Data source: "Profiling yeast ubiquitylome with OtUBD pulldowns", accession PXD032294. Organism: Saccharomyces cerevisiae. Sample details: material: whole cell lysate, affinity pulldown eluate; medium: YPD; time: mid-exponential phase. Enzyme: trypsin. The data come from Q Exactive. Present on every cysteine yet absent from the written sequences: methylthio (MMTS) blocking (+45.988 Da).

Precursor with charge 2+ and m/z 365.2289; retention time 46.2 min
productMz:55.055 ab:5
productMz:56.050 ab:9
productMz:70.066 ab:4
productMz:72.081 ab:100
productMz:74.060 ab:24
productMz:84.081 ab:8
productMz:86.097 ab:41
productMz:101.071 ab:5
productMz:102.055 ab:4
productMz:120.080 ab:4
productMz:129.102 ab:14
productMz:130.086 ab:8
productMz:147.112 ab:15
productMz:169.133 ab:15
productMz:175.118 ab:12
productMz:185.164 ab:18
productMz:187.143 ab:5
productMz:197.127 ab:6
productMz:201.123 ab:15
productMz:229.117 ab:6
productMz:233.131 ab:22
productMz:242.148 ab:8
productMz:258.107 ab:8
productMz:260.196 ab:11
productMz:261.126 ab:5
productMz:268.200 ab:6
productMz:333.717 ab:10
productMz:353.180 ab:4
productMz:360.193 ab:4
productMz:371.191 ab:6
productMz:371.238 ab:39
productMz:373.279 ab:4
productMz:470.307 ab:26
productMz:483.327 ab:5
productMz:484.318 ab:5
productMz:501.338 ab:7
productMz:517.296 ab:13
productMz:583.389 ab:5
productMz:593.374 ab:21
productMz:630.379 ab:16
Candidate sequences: {"VIAGLEK": 0.50, "VIGALEK": 0.40}
More than one sequence is compatible with the scan.
Peak annotations for the first candidate: 147.112 = y_1, 517.296 = y_5, 630.379 = y_6, 129.102 = y_1-H2O, 130.086 = y_1-NH3, 185.164 = a_2, 242.148 = int(IAG), 371.191 = int(AGLE), 72.081 = immonium V, 84.081 = immonium K-NH3, 86.097 = immonium L/I, 102.055 = immonium E